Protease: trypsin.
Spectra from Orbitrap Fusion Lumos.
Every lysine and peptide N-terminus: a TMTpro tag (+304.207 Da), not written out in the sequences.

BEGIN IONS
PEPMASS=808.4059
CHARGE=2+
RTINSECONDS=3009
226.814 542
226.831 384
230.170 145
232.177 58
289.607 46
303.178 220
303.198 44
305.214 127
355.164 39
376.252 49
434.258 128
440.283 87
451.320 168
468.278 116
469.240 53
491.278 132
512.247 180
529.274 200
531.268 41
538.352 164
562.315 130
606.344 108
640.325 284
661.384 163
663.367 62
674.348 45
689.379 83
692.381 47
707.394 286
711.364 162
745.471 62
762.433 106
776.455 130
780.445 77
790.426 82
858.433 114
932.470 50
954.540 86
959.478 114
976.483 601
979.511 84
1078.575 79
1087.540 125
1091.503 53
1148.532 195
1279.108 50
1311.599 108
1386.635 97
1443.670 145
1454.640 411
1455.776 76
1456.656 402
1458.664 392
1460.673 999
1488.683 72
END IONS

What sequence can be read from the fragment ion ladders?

Precursor m/z = 808.4059, charge = 2+, neutral mass = 1614.797 Da.

Starting from water plus a proton (19.018), the y series reads from the C-terminus:
y2 303.178: +284.160 = tentatively Q + R, order unknown
y4 529.274: +226.096 = tentatively E + P, order unknown
y? 976.483: +447.209 = residues left unassigned
y? 1091.503: +115.020 = D
y? 1148.532: +57.029 = G
Whole peptide (MH+) minus the last y ion: 467.27 = Y with the terminal +304.21

From the N-terminus, the b series, with one proton (1.007) as its origin:
b1 468.278: +467.271 = Y with the terminal +304.21
b3 640.325: +172.047 = tentatively D + G, order unknown
b4 711.364: +71.039 = A
b5 858.433: +147.069 = F
b6 959.478: +101.045 = T
b7 1087.540: +128.062 = Q

Reading, N- to C-terminus: YGDAFTQ(226.096 Da)(284.160 Da) (unresolved stretches are given as masses).

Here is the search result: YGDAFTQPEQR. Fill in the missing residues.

226.096: PE, 226.095 by calculation
284.160: QR, 284.160 by calculation
The whole peptide comes to 1614.796 Da, against 1614.797 measured.

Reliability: 0.99
Assignments: y2 = 303.18, y4 = 529.27, y8 = 976.48, y9 = 1091.50, y10 = 1148.53, b1 = 468.28, b3 = 640.33, b4 = 711.36, b5 = 858.43, b6 = 959.48, b7 = 1087.54, y4-NH3 = 512.25, a1 = 440.28, int(QPE) = 355.16, cleaved tag = 305.21